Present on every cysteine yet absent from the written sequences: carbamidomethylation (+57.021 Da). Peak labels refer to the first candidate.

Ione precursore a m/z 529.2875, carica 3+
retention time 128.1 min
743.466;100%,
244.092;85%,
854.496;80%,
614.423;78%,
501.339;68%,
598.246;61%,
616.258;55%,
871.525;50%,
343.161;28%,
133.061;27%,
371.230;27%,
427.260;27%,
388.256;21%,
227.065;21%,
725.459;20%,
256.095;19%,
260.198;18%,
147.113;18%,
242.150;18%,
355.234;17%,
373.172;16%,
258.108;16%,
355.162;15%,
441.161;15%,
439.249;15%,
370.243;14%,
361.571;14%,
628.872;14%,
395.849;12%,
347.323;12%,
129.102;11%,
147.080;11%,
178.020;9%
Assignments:
743.466 y6
244.092 b2
854.496 y7-NH3
614.423 y5
501.339 y4
598.246 b6-H2O
616.258 b6
871.525 y7
343.161 b3
371.230 y3-NH3
427.260 y7-H2O++
388.256 y3
227.065 b2-NH3
725.459 y6-H2O
260.198 y2
147.113 y1
242.150 LQ internal
355.234 LLQ internal
373.172 VDSA internal
258.108 QE internal
441.161 b4-NH3
370.243 y3-H2O
129.102 y1-H2O
Matches:
1) DQVDSAVQELLQLK (almost certain, 99%)
Elemental formula: C68H116N18O25
Source protein: Bifunctional glutamate/proline--tRNA ligase (Eprs1, Q8CGC7)
Neutral mass: 1584.841 Da
Residues the ladder does not order: D1-Q2, D4-A6

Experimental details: The analysed material came from Mus musculus. Sample conditions: strain: LLCsr; tumor type: lung cancer; extract: membrane-enriched fraction. The sample was digested using trypsin. Recorded with HCD fragmentation (instrument: Q Exactive).